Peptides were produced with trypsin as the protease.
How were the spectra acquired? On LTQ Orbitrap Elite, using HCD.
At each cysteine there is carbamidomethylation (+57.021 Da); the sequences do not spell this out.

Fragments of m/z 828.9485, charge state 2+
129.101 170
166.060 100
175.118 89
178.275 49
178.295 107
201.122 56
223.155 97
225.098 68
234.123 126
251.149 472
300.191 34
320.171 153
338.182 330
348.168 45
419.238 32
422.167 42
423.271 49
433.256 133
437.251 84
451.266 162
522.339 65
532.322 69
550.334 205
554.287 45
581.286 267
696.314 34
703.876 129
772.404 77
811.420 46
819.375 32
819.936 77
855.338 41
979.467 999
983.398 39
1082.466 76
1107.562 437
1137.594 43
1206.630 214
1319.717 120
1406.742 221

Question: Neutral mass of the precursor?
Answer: 1655.882 Da, i.e. (m/z − 1.00728) × 2.

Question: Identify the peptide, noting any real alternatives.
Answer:
#1 LHSLVKPSVDFVCR (99%)

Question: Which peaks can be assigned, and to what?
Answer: 175.118 -> y1, 201.122 -> int. SL, 223.155 -> a2, 225.098 -> int. HS, 251.149 -> b2, 300.191 -> int. SLV, 320.171 -> b3-H2O, 338.182 -> b3, 423.271 -> a4, 433.256 -> b4-H2O, 437.251 -> int. HSLV, 451.266 -> b4, 522.339 -> a5, 532.322 -> b5-H2O, 550.334 -> b5, 554.287 -> y9²⁺, 581.286 -> y4, 696.314 -> y5, 703.876 -> y12²⁺, 772.404 -> y13²⁺, 819.936 -> prec-H2O²⁺, 979.467 -> y8, 1107.562 -> y9, 1206.630 -> y10, 1319.717 -> y11, 1406.742 -> y12

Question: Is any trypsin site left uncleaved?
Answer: There are none.

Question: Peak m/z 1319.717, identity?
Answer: m/z 1319.717 is y11: the last 11 residues (LVKPSVDFVCR), charge 1+.

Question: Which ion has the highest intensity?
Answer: m/z 979.467 = y8; the last 8 residues (PSVDFVCR), charge 1+.

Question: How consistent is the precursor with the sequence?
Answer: Since the calculated m/z is 828.9481, the error works out to +0.4 ppm.